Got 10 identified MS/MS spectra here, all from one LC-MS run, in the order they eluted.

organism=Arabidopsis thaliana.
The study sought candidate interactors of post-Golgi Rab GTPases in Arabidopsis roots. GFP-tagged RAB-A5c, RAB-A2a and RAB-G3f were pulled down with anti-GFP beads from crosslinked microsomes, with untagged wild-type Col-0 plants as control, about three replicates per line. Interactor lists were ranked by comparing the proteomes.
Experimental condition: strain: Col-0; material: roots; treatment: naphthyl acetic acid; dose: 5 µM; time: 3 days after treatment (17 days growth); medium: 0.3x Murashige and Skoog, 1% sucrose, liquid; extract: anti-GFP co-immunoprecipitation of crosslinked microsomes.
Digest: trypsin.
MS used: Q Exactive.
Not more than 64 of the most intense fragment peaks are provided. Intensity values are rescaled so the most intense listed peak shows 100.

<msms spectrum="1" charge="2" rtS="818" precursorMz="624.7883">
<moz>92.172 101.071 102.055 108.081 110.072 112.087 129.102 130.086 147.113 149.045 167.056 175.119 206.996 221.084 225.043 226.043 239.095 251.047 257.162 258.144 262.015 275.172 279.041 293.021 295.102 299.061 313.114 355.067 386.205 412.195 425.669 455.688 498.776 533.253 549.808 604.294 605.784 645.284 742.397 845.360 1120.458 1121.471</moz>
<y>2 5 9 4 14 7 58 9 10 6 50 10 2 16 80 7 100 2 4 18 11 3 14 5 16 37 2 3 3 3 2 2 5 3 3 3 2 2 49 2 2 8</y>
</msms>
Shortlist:
1. KSDENAAEEQK: 90%
Modifications: none
Monoisotopic mass: 1247.5630 Da
Precursor error: -0.7 ppm
Assigned peaks:
147.11  y1 +K
275.17  y2 +Q
533.25  y4 +EE
604.29  y5 +A
1120.46  y10
645.28  b6
845.36  b8 +AE
129.10  y1-18
130.09  y1-17
257.16  y2-18
258.14  y2-17
386.21  y3-18
101.07  imm Q
102.06  imm E

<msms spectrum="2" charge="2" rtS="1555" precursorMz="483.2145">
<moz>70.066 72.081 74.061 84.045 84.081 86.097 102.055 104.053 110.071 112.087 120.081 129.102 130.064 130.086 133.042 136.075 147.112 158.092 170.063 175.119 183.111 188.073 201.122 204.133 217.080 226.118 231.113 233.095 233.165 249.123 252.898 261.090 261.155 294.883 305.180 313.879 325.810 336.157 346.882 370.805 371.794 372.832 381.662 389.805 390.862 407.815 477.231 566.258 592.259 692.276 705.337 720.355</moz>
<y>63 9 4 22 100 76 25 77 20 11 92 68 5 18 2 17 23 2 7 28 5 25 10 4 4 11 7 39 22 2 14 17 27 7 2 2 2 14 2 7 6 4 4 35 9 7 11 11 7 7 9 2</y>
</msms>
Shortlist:
1. MELDSENK: 99%
Modifications: none
Monoisotopic mass: 964.4172 Da
Precursor error: -2.8 ppm
Source protein: Sterol 14-demethylase (CYP51G1, Q9SAA9)
Taxon: Arabidopsis thaliana
Assigned peaks:
147.11  y1 +K
261.16  y2 +N
477.23  y4 +SE
592.26  y5 +D
705.34  y6 +L
261.09  b2 +ME
129.10  y1-18
130.09  y1-17
233.10  a2
84.05  imm E-18
84.08  imm K-17
86.10  imm L/I
102.06  imm E
104.05  imm M

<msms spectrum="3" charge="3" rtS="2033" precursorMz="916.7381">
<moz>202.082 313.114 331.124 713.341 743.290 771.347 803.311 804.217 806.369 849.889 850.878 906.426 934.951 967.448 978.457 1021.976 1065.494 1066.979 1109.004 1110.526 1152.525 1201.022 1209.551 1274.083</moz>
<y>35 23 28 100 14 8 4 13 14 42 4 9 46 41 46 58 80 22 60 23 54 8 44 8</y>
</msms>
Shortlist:
1. NSENSSSSSGLSADSTNRPTTSMTSSR: 99%
Modifications: none
Monoisotopic mass: 2747.1900 Da
Precursor error: +0.9 ppm
Assigned peaks:
967.45  y9
713.34  y13^2
806.37  y15^2 +AD
849.89  y16^2 +S
906.43  y17^2 +L
934.95  y18^2 +G
978.46  y19^2 +S
1021.98  y20^2 +S
1065.49  y21^2 +S
1109.00  y22^2 +S
1152.53  y23^2 +S
1209.55  y24^2 +N
1274.08  y25^2 +E
202.08  b2 +NS
331.12  b3 +E
1201.02  y24-17^2
313.11  b3-18

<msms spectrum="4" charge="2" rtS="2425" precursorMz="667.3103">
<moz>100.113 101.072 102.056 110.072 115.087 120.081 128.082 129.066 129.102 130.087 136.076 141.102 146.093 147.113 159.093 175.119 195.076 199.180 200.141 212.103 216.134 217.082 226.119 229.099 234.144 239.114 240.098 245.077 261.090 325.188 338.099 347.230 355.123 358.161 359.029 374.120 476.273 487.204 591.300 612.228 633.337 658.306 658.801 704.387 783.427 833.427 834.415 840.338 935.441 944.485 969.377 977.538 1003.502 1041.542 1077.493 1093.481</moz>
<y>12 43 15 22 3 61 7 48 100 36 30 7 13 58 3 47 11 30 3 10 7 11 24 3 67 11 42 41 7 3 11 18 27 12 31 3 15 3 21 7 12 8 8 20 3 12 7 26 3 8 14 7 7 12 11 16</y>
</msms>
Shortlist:
1. QQDEELDELSK: 99%
Modifications: none
Monoisotopic mass: 1332.6045 Da
Precursor error: +1.2 ppm
Assigned peaks:
147.11  y1 +K
234.14  y2 +S
347.23  y3 +L
476.27  y4 +E
591.30  y5 +D
704.39  y6 +L
833.43  y7 +E
1077.49  y9 +DE
129.10  y1-18
130.09  y1-17
216.13  y2-18
239.11  b2-18
240.10  b2-17
355.12  b3-17
612.23  b5-18
840.34  b7-18
969.38  b8-18
101.07  a1
658.31  prec-18^2
658.80  prec-17^2
217.08  internal-DE-28
245.08  internal-DE
358.16  internal-ELD
374.12  internal-DEE
487.20  internal-DEEL
102.06  imm E

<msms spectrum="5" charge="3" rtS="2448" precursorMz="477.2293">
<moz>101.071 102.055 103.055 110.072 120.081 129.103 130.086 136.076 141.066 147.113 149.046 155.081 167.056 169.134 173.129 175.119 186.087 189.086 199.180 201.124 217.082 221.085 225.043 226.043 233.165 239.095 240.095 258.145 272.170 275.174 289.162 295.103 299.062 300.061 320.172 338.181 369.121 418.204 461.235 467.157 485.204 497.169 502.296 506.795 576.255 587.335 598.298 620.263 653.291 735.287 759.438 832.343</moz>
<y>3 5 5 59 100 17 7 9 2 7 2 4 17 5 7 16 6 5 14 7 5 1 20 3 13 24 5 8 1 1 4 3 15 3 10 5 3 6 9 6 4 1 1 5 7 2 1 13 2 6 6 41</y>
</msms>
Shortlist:
1. FLSIHPDSDENR: 99%
Modifications: none
Monoisotopic mass: 1428.6634 Da
Precursor error: +1.9 ppm
Assigned peaks:
175.12  y1 +R
289.16  y2 +N
418.20  y3 +E
620.26  y5 +SD
735.29  y6 +D
832.34  y7 +P
485.20  y8^2 +H
576.26  y10-18^2
233.17  a2
173.13  internal-LS-28
201.12  internal-LS
320.17  internal-SIH-18
338.18  internal-SIH
102.06  imm E
110.07  imm H
120.08  imm F

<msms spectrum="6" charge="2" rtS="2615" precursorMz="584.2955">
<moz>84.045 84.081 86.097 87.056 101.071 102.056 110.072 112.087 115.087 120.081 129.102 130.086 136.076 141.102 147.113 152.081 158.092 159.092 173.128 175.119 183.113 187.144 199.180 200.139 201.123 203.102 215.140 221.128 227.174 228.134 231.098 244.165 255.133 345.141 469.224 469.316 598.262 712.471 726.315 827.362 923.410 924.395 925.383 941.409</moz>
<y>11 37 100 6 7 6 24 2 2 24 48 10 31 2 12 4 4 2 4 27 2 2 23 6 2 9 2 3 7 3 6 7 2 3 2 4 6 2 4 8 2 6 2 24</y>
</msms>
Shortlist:
1. LLNTQEMYR: 99%
Modifications: none
Monoisotopic mass: 1166.5754 Da
Precursor error: +0.9 ppm
Assigned peaks:
175.12  y1 +R
469.22  y3 +MY
598.26  y4 +E
726.32  y5 +Q
827.36  y6 +T
941.41  y7 +N
227.17  b2 +LL
158.09  y1-17
923.41  y7-18
924.40  y7-17
199.18  a2
200.14  internal-LN-28
228.13  internal-LN
84.05  imm E-18
86.10  imm L/I
87.06  imm N
101.07  imm Q
102.06  imm E
112.09  imm R-17
136.08  imm Y

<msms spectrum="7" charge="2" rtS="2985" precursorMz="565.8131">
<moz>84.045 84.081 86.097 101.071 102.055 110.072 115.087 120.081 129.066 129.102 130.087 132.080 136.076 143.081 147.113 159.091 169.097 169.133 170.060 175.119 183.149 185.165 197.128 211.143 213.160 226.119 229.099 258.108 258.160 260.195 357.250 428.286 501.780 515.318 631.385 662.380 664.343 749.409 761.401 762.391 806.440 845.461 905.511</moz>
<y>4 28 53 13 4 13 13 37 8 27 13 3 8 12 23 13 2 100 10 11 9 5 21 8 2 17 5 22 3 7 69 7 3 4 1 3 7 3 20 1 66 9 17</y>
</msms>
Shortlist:
1. GAPVGSFSAPLK: 99%
Modifications: none
Monoisotopic mass: 1129.6132 Da
Precursor error: -1.3 ppm
Assigned peaks:
147.11  y1 +K
260.20  y2 +L
357.25  y3 +P
428.29  y4 +A
515.32  y5 +S
662.38  y6 +F
806.44  y8 +GS
905.51  y9 +V
501.78  y10^2 +P
129.07  b2 +GA
226.12  b3 +P
129.10  y1-18
130.09  y1-17
101.07  a2
169.10  internal-AP
169.13  internal-PV-28
183.15  internal-PL-28
197.13  internal-PV
211.14  internal-PL
84.08  imm K-17
86.10  imm L/I
120.08  imm F

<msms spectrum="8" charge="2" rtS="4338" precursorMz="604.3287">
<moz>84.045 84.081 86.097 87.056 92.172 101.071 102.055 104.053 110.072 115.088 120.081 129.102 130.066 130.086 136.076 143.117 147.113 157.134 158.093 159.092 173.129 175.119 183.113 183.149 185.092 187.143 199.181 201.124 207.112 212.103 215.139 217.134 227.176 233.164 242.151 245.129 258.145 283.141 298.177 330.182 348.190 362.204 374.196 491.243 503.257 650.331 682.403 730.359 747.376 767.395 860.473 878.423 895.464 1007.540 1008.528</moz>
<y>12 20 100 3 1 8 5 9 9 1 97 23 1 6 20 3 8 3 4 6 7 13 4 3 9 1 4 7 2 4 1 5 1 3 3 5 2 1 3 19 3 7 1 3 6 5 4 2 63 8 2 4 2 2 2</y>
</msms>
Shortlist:
1. LSFLPFSSGPR: 99%
Modifications: none
Monoisotopic mass: 1206.6397 Da
Precursor error: +2.6 ppm
Assigned peaks:
175.12  y1 +R
503.26  y5
650.33  y6 +F
747.38  y7 +P
374.20  y7^2
860.47  y8 +L
1007.54  y9 +F
201.12  b2 +LS
348.19  b3 +F
158.09  y1-17
730.36  y7-17
183.11  b2-18
330.18  b3-18
173.13  a2
217.13  internal-PF-28
245.13  internal-PF
86.10  imm L/I
120.08  imm F

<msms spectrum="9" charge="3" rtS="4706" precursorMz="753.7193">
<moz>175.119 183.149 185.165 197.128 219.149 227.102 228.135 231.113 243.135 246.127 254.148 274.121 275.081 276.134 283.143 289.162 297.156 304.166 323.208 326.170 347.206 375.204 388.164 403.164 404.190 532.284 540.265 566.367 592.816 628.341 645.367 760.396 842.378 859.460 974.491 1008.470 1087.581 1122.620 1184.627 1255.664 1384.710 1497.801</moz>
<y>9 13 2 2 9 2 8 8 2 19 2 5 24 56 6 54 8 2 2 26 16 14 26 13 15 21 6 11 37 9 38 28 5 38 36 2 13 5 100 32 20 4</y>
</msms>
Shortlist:
1. AGFVLNC(cam)LEAPLDVDIKDGGR: 99%
Modifications: carbamidomethylation on C7
Monoisotopic mass: 2258.1365 Da
Precursor error: -0.2 ppm
Assigned peaks:
175.12  y1 +R
289.16  y3 +GG
404.19  y4 +D
532.28  y5 +K
645.37  y6 +I
760.40  y7 +D
859.46  y8 +V
974.49  y9 +D
1087.58  y10 +L
1184.63  y11 +P
592.82  y11^2
1255.66  y12 +A
628.34  y12^2
1384.71  y13 +E
1497.80  y14 +L
276.13  b3 +AGF
375.20  b4 +V
347.21  a4
228.14  internal-LN
243.14  internal-LE
246.13  internal-C(cam)L-28
274.12  internal-C(cam)L
275.08  internal-NC(cam)
304.17  internal-GFV
326.17  internal-PLD
388.16  internal-LNC(cam)
403.16  internal-C(cam)LE
540.27  internal-PLDVD

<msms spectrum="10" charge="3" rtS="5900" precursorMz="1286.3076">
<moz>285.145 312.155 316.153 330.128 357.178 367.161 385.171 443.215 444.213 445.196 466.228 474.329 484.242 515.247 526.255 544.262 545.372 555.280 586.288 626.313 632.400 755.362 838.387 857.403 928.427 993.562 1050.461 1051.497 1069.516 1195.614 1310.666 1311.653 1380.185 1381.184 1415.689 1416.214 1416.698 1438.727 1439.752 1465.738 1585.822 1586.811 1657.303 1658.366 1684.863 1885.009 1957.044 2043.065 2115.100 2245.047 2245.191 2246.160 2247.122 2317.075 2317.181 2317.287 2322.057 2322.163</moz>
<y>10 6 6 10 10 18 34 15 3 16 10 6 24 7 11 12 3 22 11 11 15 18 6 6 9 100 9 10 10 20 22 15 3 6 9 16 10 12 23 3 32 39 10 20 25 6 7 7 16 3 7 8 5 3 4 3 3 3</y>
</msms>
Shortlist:
1. IDVDTPGTEVAAETAAAMASASLVFKDSDPTYSATLLK: 90%
Modifications: none
Monoisotopic mass: 3855.8976 Da
Precursor error: +0.9 ppm
Assigned peaks:
474.33  y4
545.37  y5 +A
632.40  y6 +S
993.56  y9 +PTY
1195.61  y11 +SD
1310.67  y12 +D
1438.73  y13 +K
1585.82  y14 +F
1684.86  y15 +V
1885.01  y17 +SL
2043.07  y19 +SA
1380.19  y27^2
1415.69  y28^2 +A
1657.30  y33^2
443.22  b4
544.26  b5 +T
928.43  b9
526.26  b5-18
316.15  internal-VDT
330.13  internal-DVD
357.18  internal-TPGT
385.17  internal-PGTE
484.24  internal-PGTEV
555.28  internal-PGTEVA